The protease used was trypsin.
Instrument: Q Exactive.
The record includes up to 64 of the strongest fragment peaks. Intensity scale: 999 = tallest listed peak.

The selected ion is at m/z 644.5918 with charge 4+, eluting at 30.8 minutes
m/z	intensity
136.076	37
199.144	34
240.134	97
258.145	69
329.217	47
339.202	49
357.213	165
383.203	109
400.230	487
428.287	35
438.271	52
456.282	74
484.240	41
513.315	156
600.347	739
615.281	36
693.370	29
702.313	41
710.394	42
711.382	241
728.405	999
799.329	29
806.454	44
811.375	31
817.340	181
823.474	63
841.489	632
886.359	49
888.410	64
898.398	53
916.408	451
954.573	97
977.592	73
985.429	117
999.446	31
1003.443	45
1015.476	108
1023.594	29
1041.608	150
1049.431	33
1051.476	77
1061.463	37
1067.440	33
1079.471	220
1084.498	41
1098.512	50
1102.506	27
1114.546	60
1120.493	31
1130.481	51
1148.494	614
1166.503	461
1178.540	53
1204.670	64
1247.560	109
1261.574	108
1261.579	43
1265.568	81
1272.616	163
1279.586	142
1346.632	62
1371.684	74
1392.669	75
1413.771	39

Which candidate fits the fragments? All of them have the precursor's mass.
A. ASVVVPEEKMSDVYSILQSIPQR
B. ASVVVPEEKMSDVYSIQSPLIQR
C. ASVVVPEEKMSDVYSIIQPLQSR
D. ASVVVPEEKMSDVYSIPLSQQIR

A fits best. Tally of matched b and y ions: 13 for A, 9 for B, 11 for C and 9 for D.

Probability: 99%
Assignments: y6 (728.405) | y5 (600.347) | y7 (841.489) | y3 (400.230) | y6-NH3 (711.382) | b4 (357.213) | b12 (1272.616) | y4 (513.315) | y9 (1041.608) | y3-NH3 (383.203) | y8 (954.573) | b3-H2O (240.134) | b5 (456.282) | b13 (1371.684) | b3 (258.145) | y10 (1204.670) | y7-H2O (823.474) | b5-H2O (438.271) | b4-H2O (339.202) | a4 (329.217) | y6-H2O (710.394) | internal PEEK (484.240) | internal PEEKMS (702.313) | immonium Y (136.076) | internal PEEKM (615.281) | a5 (428.287) | internal VV (199.144) | y9-H2O (1023.594)